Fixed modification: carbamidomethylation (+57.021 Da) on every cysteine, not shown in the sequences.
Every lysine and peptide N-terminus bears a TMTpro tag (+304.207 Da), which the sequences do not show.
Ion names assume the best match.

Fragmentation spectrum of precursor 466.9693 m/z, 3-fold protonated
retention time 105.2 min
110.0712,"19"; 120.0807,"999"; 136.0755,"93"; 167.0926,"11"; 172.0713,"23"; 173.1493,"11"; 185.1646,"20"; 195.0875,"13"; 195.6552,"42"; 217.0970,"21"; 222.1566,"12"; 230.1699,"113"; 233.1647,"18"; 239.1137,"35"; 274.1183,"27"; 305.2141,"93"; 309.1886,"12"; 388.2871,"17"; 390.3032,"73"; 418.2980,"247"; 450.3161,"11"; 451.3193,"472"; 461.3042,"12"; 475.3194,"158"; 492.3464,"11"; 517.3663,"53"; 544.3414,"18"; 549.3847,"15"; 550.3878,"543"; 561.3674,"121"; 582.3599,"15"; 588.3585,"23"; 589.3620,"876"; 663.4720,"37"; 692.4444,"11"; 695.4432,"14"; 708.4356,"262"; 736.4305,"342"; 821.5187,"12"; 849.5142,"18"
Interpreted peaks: immonium F = 120.0807, GN internal = 172.0713, tag ion = 305.2141, a1 = 390.3032, b1 = 418.2980, y1 = 451.3193, b2 = 475.3194, y2 = 550.3878, a3 = 561.3674, b3 = 589.3620, y3 = 663.4720, a4 = 708.4356, b4 = 736.4305, a5 = 821.5187, b5 = 849.5142
Candidate: IGNFIVK
ID confidence: almost certain
Other possibilities: nothing close
PTMs: only the fixed ones
Formula: C54[13C]14H113N11[15N]4O15
Theoretical neutral mass: 1397.8892 Da
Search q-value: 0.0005
From protein: Sorbitol dehydrogenase (SORD, Q00796)
Protein's organism: Homo sapiens
Neutral mass: 1397.886 Da
Order taken from the database: none

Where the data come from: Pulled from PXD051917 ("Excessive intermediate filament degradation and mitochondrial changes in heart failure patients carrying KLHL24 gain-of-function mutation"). Sample source (organism): Homo sapiens. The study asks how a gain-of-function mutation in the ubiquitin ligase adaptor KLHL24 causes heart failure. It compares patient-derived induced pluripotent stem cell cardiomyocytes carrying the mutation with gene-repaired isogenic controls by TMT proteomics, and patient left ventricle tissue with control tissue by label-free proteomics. Peptides were produced with trypsin as the protease. Instrument used: Orbitrap Exploris 480. Fragmentation used: HCD.